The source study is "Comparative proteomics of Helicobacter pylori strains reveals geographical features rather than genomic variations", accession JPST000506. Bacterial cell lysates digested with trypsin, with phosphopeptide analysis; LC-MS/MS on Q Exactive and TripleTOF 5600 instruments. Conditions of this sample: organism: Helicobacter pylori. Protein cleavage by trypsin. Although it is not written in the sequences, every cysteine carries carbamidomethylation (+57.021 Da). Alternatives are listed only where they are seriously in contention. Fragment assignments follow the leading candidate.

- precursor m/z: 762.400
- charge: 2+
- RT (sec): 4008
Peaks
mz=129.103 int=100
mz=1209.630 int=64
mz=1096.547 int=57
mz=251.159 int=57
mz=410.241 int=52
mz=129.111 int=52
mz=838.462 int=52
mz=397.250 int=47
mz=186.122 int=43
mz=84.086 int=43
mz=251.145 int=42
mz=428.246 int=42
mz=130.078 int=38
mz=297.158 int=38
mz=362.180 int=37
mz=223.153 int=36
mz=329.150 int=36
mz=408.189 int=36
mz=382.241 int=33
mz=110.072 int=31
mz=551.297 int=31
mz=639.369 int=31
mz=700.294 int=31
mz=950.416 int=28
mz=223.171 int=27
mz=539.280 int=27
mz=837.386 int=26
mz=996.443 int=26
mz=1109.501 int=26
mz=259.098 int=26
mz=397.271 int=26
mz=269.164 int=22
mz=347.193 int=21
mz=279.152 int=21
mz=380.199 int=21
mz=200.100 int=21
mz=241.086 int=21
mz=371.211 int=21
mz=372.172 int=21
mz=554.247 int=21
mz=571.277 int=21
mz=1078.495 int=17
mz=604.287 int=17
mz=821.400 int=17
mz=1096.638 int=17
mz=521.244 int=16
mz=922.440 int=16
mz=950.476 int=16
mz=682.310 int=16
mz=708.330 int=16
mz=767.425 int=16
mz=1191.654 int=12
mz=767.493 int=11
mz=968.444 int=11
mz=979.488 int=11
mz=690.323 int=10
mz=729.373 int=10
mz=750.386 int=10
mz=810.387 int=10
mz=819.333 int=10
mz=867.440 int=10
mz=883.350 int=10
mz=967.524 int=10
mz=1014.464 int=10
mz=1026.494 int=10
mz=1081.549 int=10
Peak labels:
mz,ion
397.250,y3
639.369,y5
767.425,y6
838.462,y7
967.524,y8
1096.547,y9
1209.630,y10
428.246,b4
1014.464,b9
950.476,y8-NH3
297.158,b3-H2O
410.241,b4-H2O
539.280,b5-H2O
996.443,b9-H2O
372.172,int IEE
110.072,imm(H)
Top hit: EGKIEEAQELHLK
Chance of being right: 99%
Next best: -
Chemical formula: C66H110N18O23
Theoretical neutral mass: 1522.7991 Da
Explained intensity: 31%
Bonds covered: 8 of 12
Neutral mass: 1522.785 Da